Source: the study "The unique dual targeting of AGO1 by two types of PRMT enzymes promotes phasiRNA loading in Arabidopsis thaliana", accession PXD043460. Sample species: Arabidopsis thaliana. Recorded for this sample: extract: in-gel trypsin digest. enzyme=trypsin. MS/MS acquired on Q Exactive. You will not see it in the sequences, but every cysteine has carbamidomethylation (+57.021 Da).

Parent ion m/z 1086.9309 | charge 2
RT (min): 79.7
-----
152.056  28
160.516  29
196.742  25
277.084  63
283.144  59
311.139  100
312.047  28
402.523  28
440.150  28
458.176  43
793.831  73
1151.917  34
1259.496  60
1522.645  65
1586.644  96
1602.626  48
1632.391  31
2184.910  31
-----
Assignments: int. M[Oxidation]E 277.08, a2 283.14, b2 311.14, int. YM[Oxidation]E 440.15, b3 458.18, y16²⁺ 793.83, y13 1259.50, y16-CH4SO 1522.65, y16 1586.64
Candidate: FYM[Oxidation]EPETSDSGSM[Oxidation]ASGSMAR [45%]; or FYM[Oxidation]EPETSDSGSMASGSM[Oxidation]AR [15%]
The peaks do not settle the modification site.
Neutral mass: 2171.847 Da